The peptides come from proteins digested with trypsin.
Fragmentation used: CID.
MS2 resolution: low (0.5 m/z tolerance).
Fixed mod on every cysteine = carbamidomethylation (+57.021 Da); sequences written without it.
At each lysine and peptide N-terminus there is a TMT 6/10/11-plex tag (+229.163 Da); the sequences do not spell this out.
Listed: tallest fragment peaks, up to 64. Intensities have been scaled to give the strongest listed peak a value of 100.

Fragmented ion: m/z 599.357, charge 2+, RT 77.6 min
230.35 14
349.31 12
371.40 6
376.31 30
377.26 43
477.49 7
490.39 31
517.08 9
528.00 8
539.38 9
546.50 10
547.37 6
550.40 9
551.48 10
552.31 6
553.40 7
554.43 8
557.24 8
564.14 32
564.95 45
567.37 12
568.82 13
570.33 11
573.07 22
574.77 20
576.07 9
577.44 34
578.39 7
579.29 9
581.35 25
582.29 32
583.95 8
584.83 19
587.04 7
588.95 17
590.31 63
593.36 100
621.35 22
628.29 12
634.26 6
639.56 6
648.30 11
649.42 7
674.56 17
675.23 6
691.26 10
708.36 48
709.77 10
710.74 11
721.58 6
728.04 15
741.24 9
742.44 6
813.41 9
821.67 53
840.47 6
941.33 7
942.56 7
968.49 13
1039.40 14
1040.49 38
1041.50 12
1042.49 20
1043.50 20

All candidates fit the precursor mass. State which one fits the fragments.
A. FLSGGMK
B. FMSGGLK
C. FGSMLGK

A.

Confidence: 0.99
Matched peaks: p-H2O 2+ (590.31), y6 (821.67), y5 (708.36), b1 (377.26), b3 (577.44), y3 (564.14), b2 (490.39), y1 (376.31), y4 (621.35), a1 (349.31), y3-H2O (546.50), b5 or y5-NH3 (691.26), b3 M+1 (578.39), b4 (634.26)